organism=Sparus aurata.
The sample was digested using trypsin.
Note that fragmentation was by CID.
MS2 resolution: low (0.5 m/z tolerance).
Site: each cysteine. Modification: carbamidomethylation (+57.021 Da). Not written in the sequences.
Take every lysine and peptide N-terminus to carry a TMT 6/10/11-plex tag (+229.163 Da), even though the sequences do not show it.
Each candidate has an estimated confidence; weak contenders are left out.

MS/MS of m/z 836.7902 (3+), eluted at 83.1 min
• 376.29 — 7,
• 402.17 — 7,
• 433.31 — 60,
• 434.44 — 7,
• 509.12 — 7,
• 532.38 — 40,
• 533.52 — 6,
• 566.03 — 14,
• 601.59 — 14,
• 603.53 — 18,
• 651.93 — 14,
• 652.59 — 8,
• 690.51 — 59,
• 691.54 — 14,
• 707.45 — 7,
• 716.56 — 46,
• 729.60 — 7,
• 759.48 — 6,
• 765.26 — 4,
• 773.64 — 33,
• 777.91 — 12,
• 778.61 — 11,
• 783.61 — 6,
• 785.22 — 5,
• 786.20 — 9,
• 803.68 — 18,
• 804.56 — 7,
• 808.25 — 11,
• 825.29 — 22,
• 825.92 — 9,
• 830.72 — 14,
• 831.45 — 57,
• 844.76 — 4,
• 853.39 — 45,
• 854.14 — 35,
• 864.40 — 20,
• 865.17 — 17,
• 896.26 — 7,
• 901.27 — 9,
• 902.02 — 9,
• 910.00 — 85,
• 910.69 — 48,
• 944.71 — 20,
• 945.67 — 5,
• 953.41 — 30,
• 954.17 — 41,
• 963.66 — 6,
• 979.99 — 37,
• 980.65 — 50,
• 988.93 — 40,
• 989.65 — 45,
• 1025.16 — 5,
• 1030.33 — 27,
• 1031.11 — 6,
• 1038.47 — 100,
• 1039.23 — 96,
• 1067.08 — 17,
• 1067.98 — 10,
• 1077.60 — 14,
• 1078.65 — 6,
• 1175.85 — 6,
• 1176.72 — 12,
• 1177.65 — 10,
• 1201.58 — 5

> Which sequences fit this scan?
SKENVNATENCISAVGK [very strong]

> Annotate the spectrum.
[(376.29, "y1"), (433.31, "y2"), (434.44, "y2 isotope"), (509.12, "b5^2+"), (532.38, "y3"), (533.52, "y3 isotope"), (566.03, "b6^2+"), (601.59, "b7^2+"), (603.53, "y4"), (651.93, "b8^2+"), (690.51, "y5"), (691.54, "y5 isotope"), (707.45, "b9-18^2+"), (716.56, "b9^2+"), (773.64, "b10^2+"), (803.68, "y6 or b3"), (853.39, "y14^2+ or b11^2+"), (901.27, "b12-18^2+"), (910.00, "b12^2+"), (944.71, "b13-18^2+"), (953.41, "b13^2+"), (963.66, "y7"), (988.93, "b14^2+"), (1038.47, "b15^2+"), (1067.08, "b16^2+"), (1077.60, "y8"), (1078.65, "y8 isotope"), (1201.58, "b7")]

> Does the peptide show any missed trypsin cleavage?
1, on the C-terminal side of K2.

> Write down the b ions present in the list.
b5, b6, b7, b8, b9, b10, b12, b13, b14, b15 and b16.